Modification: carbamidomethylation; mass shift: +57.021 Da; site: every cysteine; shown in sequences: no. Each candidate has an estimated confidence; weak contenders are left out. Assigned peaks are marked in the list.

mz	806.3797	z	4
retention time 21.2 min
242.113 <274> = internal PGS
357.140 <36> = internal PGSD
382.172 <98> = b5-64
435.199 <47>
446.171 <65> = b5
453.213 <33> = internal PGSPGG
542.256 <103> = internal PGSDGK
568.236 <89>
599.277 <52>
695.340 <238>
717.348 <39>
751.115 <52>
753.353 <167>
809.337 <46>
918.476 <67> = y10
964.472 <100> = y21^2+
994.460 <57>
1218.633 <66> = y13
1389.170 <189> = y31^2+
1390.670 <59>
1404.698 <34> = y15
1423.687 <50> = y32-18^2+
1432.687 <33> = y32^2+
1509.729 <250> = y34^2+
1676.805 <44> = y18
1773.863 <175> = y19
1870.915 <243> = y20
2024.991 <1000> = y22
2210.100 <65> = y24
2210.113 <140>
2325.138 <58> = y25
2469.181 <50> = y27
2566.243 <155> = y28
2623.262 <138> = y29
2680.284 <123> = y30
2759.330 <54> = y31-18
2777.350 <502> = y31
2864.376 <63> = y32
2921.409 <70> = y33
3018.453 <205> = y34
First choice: GM[Oxidation]PGSPGGPGSDGKPGPPGSQGESGRPGPPGPSGPR 99%
Mods: oxidation on M2
Elemental formula: C133H208N44O48S
Precursor error: -0.4 ppm
Bond coverage: 18 of 35
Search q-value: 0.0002
Protein: Collagen type III alpha 1 chain (COL3A1, A0A8C0MYN9)
Position in protein: 537-572
Taxon: Canis lupus
Precursor neutral mass: 3221.490 Da

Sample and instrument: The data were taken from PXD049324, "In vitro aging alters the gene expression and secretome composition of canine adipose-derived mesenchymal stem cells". This one is from Canis lupus familiaris. The study asks how in vitro aging (serial passaging) of canine adipose-derived mesenchymal stem cells changes their gene expression and secretome. Conditioned serum-free medium was collected from cells of six donors at passages 3 and 6 and analysed by LC-MS/MS proteomics. Experimental condition: strain: adipose-derived mesenchymal stem cells; material: secretome (conditioned culture medium); health: healthy donor; medium: serum-free DMEM low glucose, 48 h; extract: TCA/deoxycholate protein precipitation, trypsin digest. Proteins were proteolysed with trypsin. Spectra were acquired on Q Exactive Plus.